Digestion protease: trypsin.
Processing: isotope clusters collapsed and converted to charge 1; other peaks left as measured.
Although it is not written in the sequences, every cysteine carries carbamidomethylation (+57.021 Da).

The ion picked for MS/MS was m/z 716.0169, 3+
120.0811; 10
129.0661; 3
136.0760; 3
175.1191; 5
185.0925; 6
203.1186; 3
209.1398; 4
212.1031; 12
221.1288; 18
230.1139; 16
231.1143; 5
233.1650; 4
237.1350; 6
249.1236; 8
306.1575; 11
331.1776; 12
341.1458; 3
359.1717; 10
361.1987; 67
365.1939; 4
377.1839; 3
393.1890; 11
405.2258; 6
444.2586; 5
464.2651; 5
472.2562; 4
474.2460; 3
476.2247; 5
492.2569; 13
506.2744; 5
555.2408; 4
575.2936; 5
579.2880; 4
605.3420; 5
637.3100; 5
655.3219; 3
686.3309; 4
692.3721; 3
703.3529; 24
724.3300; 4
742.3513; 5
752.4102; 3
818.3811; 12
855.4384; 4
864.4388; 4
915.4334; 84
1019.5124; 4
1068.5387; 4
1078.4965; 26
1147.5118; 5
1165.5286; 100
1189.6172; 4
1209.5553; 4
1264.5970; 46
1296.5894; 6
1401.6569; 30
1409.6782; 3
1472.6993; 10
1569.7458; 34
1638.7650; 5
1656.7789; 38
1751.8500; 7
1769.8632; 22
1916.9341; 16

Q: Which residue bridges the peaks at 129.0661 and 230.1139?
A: The step is 101.0478; threonine (T) has residue mass 101.0477 and matches it.

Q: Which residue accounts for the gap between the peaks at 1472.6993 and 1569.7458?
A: The step is 97.0465; proline (P) has residue mass 97.0528 and matches it.

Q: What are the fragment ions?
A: {"y1": 175.1191, "y2": 361.1987, "y3": 476.2247, "y4": 575.2936, "y5": 703.3529, "y6": 818.3811, "y7": 915.4334, "y8": 1078.4965, "y9": 1165.5286, "y10": 1264.5970, "y11": 1401.6569, "y12": 1472.6993, "y13": 1569.7458, "y14": 1656.7789, "y15": 1769.8632, "y16": 1916.9341, "b2": 129.0661, "b3": 230.1139, "b4": 377.1839, "b11": 1068.5387, "y5-NH3": 686.3309, "y9-H2O": 1147.5118, "y14-H2O": 1638.7650, "y15-H2O": 1751.8500, "b3-H2O": 212.1031, "b4-H2O": 359.1717, "b5-H2O": 472.2562, "b9-H2O": 864.4388, "internal-SP": 185.0925, "internal-HV-CO": 209.1398, "internal-TF-CO": 221.1288, "internal-TF-H2O": 231.1143, "internal-HV": 237.1350, "internal-TF": 249.1236, "internal-PAH": 306.1575, "internal-PDQ": 341.1458, "internal-SPAH": 393.1890, "internal-PAHV": 405.2258, "internal-PAHVS": 492.2569, "internal-PDQVD": 555.2408, "internal-PAHVSY": 655.3219, "imm. F": 120.0811, "imm. Y": 136.0760}

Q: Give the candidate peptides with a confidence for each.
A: GATFLSPAHVSYPDQVDWR (prob. 99%)

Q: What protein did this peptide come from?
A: Cathepsin L-like (LOC113506377, A0A7E5WWZ6, Trichoplusia ni), residues 113 to 131.

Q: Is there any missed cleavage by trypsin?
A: The peptide contains none.